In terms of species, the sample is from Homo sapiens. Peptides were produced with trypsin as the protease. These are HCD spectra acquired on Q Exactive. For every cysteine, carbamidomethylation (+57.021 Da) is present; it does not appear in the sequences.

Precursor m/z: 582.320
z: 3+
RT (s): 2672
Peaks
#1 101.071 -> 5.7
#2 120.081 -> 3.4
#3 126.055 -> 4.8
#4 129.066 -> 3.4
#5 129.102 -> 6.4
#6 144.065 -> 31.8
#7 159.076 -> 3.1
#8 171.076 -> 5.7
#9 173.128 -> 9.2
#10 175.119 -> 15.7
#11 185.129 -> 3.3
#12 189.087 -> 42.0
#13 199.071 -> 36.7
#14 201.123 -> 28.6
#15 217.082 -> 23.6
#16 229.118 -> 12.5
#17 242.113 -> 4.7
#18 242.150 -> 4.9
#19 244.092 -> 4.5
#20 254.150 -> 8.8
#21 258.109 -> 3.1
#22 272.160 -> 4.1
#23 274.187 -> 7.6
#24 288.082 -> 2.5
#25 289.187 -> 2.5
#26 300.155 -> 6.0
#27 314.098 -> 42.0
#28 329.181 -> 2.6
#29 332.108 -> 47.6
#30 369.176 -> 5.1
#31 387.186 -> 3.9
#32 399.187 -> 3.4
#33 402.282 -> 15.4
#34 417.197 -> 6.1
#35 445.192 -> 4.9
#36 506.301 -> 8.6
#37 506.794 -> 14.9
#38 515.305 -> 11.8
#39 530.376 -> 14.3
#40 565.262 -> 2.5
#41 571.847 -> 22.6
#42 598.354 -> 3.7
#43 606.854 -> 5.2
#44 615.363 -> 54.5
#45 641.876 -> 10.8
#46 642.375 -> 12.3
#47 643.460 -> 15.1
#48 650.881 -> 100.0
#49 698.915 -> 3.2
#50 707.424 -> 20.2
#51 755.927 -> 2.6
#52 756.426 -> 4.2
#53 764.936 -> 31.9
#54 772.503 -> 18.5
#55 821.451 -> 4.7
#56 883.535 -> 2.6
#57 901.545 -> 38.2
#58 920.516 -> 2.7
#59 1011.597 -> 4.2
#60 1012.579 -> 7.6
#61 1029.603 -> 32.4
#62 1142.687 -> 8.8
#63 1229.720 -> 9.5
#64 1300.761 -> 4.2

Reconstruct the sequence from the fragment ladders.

The neutral mass calculated from the precursor m/z 582.320 and charge 3+ is 1743.938 Da.

y ladder as read from the C-terminus, with water plus a proton (19.018) as the base:
y1 175.119: +156.101 = R
y2 274.187: +99.068 = V
y3 402.282: +128.095 = K
y4 530.376: +128.094 = K
y5 643.460: +113.084 = L/I
y6 772.503: +129.043 = E
y7 901.545: +129.042 = E
y8 1029.603: +128.058 = Q
y9 1142.687: +113.084 = L/I
y10 1229.720: +87.033 = S
y11 1300.761: +71.041 = A
From the end of the y ladder to the whole peptide (MH+): 444.18 = a gap, not read here

From the N-terminus, the b series, with one proton (1.007) as its origin:
b2 217.082: +216.075 = a gap that fits D + T, or E + S (order open)
b3 332.108: +115.026 = D
b4 445.192: +113.084 = L/I

Result: (216.075 Da)DLASLQEELKKVR, incomplete where a mass is shown. Leu and Ile weigh the same, so both are written L.

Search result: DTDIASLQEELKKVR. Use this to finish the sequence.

The gap of 216.075 is DT, calculated 216.075.
Calculated mass 1743.937 Da; observed 1743.938 Da.

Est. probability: 99%
Labelled peaks: 101.071 -> immonium Q | 159.076 -> int AS | 173.128 -> int SL-CO | 175.119 -> y1 | 185.129 -> int IA | 189.087 -> a2 | 199.071 -> b2-H2O | 201.123 -> int SL | 217.082 -> b2 | 229.118 -> int DI | 242.150 -> int LQ | 254.150 -> int IAS-H2O | 258.109 -> int QE | 272.160 -> int IAS | 274.187 -> y2 | 300.155 -> int DIA | 314.098 -> b3-H2O | 329.181 -> int SLQ | 332.108 -> b3 | 387.186 -> int DIAS | 402.282 -> y3 | 417.197 -> a4 | 445.192 -> b4 | 506.301 -> y8-H2O(2+) | 506.794 -> y8-NH3(2+) | 515.305 -> y8(2+) | 530.376 -> y4 | 571.847 -> y9(2+) | 606.854 -> y10-NH3(2+) | 615.363 -> y10(2+) | 641.876 -> y11-H2O(2+) | 642.375 -> y11-H2O(2+) 13C | 643.460 -> y5 | 650.881 -> y11(2+) | 698.915 -> y12-NH3(2+) | 707.424 -> y12(2+) | 755.927 -> y13-H2O(2+) | 756.426 -> y13-NH3(2+) | 764.936 -> y13(2+) | 772.503 -> y6 | 883.535 -> y7-H2O | 901.545 -> y7 | 1011.597 -> y8-H2O | 1012.579 -> y8-NH3 | 1029.603 -> y8 | 1142.687 -> y9 | 1229.720 -> y10 | 1300.761 -> y11